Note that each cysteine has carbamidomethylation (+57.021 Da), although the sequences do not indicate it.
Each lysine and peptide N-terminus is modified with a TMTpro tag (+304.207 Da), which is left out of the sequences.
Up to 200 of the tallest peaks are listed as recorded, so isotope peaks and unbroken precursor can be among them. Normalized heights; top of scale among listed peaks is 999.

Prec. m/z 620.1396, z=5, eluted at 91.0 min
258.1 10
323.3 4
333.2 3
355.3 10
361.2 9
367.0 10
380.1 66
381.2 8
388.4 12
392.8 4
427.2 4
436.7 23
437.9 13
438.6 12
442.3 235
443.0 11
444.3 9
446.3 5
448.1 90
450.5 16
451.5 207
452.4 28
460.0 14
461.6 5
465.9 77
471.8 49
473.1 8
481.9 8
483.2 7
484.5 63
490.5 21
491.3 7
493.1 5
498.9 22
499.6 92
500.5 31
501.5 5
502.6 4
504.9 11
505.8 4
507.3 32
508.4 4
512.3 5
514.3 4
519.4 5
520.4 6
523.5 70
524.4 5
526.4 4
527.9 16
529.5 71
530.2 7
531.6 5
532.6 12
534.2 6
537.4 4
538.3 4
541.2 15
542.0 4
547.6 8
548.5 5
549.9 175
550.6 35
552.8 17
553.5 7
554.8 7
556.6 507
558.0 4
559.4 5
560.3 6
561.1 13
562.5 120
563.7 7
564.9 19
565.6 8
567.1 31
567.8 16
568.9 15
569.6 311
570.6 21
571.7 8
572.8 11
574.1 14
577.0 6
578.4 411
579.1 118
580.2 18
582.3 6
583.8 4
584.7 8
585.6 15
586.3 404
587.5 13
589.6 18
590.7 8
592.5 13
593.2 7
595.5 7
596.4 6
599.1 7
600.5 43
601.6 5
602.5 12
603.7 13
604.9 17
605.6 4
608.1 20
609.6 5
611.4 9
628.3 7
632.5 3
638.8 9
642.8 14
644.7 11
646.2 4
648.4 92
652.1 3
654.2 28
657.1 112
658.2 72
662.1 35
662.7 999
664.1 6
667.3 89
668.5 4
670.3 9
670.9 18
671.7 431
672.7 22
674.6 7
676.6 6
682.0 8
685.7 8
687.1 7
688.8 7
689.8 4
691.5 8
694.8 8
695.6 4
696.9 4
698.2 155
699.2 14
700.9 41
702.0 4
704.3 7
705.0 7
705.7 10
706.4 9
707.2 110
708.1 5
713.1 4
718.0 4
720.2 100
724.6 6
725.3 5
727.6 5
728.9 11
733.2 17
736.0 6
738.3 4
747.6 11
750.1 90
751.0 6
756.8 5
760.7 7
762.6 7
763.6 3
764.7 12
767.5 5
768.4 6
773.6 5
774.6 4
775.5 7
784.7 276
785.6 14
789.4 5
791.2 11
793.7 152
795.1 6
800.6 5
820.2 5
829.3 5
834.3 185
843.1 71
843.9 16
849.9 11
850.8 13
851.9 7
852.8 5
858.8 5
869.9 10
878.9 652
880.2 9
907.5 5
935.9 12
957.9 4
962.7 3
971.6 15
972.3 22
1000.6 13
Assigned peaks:
451.5	y1
442.3	y2++
499.6	y3++
549.9	y4++
578.4	y5++
671.7	y6++
707.2	y7++
507.3	b6++
600.5	b8++
750.1	b10++
793.7	b11++
843.1	b12++
878.9	b13++
657.1	b9++ or y12+++
834.3	b12-H2O++ or b12-NH3++
452.4	y1 13C
Peptide: QEQAHDDAIWSVAWGTNKK
Assignment confidence: very high
Modifications: only the fixed ones | Calculated monoisotopic mass: 3095.6610 Da | Precursor mass error: +0.2 ppm | Intensity explained: 36% | Cleavages seen: 11 of 18 | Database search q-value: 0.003 | Organism: Homo sapiens | Measured neutral mass: 3095.662 Da | Order not shown by the fragments: Q1-D6, D7-A8, I9-W10

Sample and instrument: Taxon: Homo sapiens. Proteome integral solubility alteration (PISA) thermal stability assays were used to find proteins whose thermostability changes with calcium, across human cell lysate, yeast lysate and mouse mitochondria. In these runs, HEK293T lysates treated with EGTA, calcium, magnesium or calcium plus magnesium were heated over a 42-62 °C gradient, and the soluble fractions were TMTpro-multiplexed and fractionated. Conditions of this sample: strain: HEK293T; material: cell lysate, soluble fraction after heating; treatment: thermal gradient 42-62 °C (PISA). Protein digestion was performed with trypsin. The mass spectrometer used was Orbitrap Eclipse, with CID as the fragmentation method. The fragment scans are low resolution (about ±0.5 m/z).